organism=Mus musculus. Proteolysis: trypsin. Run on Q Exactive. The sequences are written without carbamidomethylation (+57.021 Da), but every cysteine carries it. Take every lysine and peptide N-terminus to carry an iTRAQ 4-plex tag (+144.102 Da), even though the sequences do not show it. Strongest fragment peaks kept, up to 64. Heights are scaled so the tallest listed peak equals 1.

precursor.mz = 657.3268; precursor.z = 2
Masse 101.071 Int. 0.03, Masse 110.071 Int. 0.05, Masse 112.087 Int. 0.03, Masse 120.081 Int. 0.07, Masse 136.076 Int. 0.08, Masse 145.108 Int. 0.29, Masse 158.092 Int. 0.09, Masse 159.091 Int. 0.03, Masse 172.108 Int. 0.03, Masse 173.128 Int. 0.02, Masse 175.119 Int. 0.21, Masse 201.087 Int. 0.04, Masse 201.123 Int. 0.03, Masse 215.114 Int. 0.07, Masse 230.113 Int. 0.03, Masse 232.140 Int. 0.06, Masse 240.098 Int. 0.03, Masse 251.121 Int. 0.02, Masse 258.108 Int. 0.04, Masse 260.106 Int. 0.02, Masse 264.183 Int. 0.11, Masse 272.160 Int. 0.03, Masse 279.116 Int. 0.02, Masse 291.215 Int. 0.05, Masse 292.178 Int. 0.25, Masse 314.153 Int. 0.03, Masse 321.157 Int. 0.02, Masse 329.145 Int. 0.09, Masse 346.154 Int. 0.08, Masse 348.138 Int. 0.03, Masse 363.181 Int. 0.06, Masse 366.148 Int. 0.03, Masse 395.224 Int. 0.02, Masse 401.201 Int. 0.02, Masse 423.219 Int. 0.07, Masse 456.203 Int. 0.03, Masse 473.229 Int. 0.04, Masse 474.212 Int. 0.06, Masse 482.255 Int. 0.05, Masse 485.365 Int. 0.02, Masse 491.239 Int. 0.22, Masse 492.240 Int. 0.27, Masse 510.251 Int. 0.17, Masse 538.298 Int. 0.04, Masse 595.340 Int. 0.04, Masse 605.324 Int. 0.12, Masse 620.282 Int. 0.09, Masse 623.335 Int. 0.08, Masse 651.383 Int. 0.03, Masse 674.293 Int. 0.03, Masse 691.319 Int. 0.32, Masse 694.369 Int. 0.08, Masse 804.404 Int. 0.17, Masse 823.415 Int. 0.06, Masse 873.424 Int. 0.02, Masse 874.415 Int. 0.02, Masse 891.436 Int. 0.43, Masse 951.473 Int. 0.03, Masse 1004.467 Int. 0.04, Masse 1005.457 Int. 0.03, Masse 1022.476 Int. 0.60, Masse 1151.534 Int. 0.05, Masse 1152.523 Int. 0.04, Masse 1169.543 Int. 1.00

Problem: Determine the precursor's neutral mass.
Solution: 1312.639 Da, from (m/z − 1.00728) × 2.

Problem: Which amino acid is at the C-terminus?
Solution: Arginine (R).

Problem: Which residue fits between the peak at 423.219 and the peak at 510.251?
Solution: The residue mass of serine (S) is 87.032, which matches the gap of 87.032.

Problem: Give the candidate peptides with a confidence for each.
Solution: FMSIAEQMGR [very strong]

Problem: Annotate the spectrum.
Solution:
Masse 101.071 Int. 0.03 immonium Q, Masse 110.071 Int. 0.05 unassigned, Masse 112.087 Int. 0.03 immonium R-NH3, Masse 120.081 Int. 0.07 immonium F, Masse 136.076 Int. 0.08 unassigned, Masse 145.108 Int. 0.29 whole tag, Masse 158.092 Int. 0.09 y1-NH3+, Masse 159.091 Int. 0.03 unassigned, Masse 172.108 Int. 0.03 unassigned, Masse 173.128 Int. 0.02 int. SI-CO, Masse 175.119 Int. 0.21 y1+, Masse 201.087 Int. 0.04 int. AE, Masse 201.123 Int. 0.03 int. SI, Masse 215.114 Int. 0.07 y2-NH3+, Masse 230.113 Int. 0.03 int. EQ-CO, Masse 232.140 Int. 0.06 y2+, Masse 240.098 Int. 0.03 int. EQ-H2O, Masse 251.121 Int. 0.02 unassigned, Masse 258.108 Int. 0.04 int. EQ, Masse 260.106 Int. 0.02 int. QM, Masse 264.183 Int. 0.11 a1+, Masse 272.160 Int. 0.03 int. SIA, Masse 279.116 Int. 0.02 unassigned, Masse 291.215 Int. 0.05 unassigned, Masse 292.178 Int. 0.25 b1+, Masse 314.153 Int. 0.03 unassigned, Masse 321.157 Int. 0.02 unassigned, Masse 329.145 Int. 0.09 int. AEQ, Masse 346.154 Int. 0.08 y3-NH3+, Masse 348.138 Int. 0.03 unassigned, Masse 363.181 Int. 0.06 y3+, Masse 366.148 Int. 0.03 unassigned, Masse 395.224 Int. 0.02 a2+, Masse 401.201 Int. 0.02 int. SIAE, Masse 423.219 Int. 0.07 b2+, Masse 456.203 Int. 0.03 unassigned, Masse 473.229 Int. 0.04 y4-H2O+, Masse 474.212 Int. 0.06 y4-NH3+, Masse 482.255 Int. 0.05 a3+, Masse 485.365 Int. 0.02 unassigned, Masse 491.239 Int. 0.22 y4+, Masse 492.240 Int. 0.27 b3-H2O+, Masse 510.251 Int. 0.17 b3+, Masse 538.298 Int. 0.04 unassigned, Masse 595.340 Int. 0.04 a4+, Masse 605.324 Int. 0.12 b4-H2O+, Masse 620.282 Int. 0.09 y5+, Masse 623.335 Int. 0.08 b4+, Masse 651.383 Int. 0.03 unassigned, Masse 674.293 Int. 0.03 y6-NH3+, Masse 691.319 Int. 0.32 y6+, Masse 694.369 Int. 0.08 b5+, Masse 804.404 Int. 0.17 y7+, Masse 823.415 Int. 0.06 b6+, Masse 873.424 Int. 0.02 y8-H2O+, Masse 874.415 Int. 0.02 y8-NH3+, Masse 891.436 Int. 0.43 y8+, Masse 951.473 Int. 0.03 b7+, Masse 1004.467 Int. 0.04 y9-H2O+, Masse 1005.457 Int. 0.03 y9-NH3+, Masse 1022.476 Int. 0.60 y9+, Masse 1151.534 Int. 0.05 unassigned, Masse 1152.523 Int. 0.04 unassigned, Masse 1169.543 Int. 1.00 unassigned